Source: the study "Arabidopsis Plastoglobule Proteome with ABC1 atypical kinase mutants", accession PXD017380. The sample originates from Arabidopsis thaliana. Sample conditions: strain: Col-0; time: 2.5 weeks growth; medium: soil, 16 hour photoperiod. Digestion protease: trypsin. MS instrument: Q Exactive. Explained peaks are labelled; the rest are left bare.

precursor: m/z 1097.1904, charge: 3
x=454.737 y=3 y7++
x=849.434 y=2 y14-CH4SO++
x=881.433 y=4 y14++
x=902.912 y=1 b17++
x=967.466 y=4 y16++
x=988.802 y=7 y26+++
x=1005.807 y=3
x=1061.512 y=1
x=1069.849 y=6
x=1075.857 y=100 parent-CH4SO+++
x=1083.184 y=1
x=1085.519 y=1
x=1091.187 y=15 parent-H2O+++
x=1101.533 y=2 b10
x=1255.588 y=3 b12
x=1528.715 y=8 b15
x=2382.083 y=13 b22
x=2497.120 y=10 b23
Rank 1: LPDSFRPSSNPGTGDFEVTYVDDTM(+15.99)RITR (prob. 90%)
Modifications: oxidation on M25
Theoretical neutral mass: 3288.5357 Da
Matched intensity: 93%
Neutral mass: 3288.549 Da